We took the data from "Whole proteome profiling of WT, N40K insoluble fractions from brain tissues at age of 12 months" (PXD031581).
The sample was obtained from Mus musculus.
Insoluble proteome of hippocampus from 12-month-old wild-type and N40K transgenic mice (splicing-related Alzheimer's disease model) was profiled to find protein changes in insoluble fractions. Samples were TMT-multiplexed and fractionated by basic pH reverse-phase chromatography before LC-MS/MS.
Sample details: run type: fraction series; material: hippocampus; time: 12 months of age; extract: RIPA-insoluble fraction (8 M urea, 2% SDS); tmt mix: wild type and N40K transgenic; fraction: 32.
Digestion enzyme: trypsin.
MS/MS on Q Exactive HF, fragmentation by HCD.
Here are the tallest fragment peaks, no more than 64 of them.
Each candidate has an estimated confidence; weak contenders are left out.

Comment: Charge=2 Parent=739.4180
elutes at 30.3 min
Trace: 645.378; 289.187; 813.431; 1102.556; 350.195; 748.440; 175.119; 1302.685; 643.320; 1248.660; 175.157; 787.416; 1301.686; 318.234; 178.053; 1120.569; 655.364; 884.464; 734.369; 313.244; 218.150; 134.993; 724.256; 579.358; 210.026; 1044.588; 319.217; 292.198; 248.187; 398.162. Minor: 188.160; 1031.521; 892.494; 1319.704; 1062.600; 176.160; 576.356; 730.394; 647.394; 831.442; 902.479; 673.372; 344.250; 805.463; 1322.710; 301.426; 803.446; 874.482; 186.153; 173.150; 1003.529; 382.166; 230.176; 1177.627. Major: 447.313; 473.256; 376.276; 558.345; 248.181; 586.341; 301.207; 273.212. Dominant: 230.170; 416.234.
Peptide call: [TMT6plex]-ADGLSGTAEAK[TMT6plex]
Estimated confidence: 99%
Chemical formula: C57[13C]8H110N14[15N]2O22
Calculated mass: 1476.8190 Da
Error: +1.7 ppm
Matched intensity: 75%
Bond coverage: 10 of 10
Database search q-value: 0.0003
Organism: Mus musculus
Order not fixed by the main ion series: none
Ion assignments: 230.170 tag ion, 416.234 b2, 447.313 y2, 473.256 b3, 376.276 y1, 558.345 y3-H2O, 586.341 b4, 301.207 b1, 273.212 a1, 1031.521 b9, 892.494 y7, 1062.600 y9, 576.356 y3, 730.394 b6, 647.394 y4, 831.442 b7, 902.479 b8, 673.372 b5, 805.463 y6, 803.446 a7, 874.482 y7-H2O, 1003.529 a9, 1177.627 y10, 645.378 a5, 813.431 b7-H2O, 1102.556 b10, 748.440 y5, 655.364 b5-H2O, 884.464 b8-H2O, 1044.588 y9-H2O